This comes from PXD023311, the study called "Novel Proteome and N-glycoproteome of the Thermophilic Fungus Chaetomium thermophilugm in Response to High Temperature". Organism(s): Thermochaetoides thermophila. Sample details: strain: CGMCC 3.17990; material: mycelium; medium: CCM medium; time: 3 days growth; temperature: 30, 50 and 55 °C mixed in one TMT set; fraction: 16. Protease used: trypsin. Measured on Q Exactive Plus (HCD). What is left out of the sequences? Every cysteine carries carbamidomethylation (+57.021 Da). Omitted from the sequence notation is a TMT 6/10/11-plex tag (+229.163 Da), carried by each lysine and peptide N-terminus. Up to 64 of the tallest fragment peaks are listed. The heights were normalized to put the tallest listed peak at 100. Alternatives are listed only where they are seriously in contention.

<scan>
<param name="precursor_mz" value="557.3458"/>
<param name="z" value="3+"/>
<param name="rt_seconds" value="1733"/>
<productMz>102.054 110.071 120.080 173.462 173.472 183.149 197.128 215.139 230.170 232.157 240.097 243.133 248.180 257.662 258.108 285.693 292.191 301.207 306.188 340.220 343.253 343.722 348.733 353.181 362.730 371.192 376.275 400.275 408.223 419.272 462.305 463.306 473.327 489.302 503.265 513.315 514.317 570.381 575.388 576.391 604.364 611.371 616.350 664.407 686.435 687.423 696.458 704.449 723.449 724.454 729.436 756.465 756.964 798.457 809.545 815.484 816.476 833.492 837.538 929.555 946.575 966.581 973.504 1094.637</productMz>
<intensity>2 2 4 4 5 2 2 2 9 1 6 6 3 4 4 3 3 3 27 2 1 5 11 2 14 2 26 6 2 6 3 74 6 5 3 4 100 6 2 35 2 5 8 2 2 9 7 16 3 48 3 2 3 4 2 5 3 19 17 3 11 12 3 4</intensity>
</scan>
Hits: {"AVNPLLEQLSK": "confident"}
PTMs: only the fixed ones | Chemical formula: C70[13C]8H134N16[15N]2O21 | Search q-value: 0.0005 | Protein's organism: Chaetomium thermophilum | Order taken from the database: none
Explained peaks: {"immonium E": 102.054, "LE-CO internal": 215.139, "cleaved tag": 230.170, "y2++": 232.157, "EQ-H2O internal": 240.097, "LE internal": 243.133, "EQ internal": 258.108, "b1": 301.207, "y4-H2O++": 343.722, "LEQ-H2O internal": 353.181, "LEQ internal": 371.192, "y1": 376.275, "b2": 400.275, "y2": 463.306, "b3": 514.317, "y3": 576.391, "b4": 611.371, "y4-H2O": 686.435, "y4-NH3": 687.423, "a5": 696.458, "y4": 704.449, "b5": 724.454, "a6": 809.545, "y5-H2O": 815.484, "y5": 833.492, "b6": 837.538, "y6-NH3": 929.555, "y6": 946.575, "b7": 966.581, "b8": 1094.637}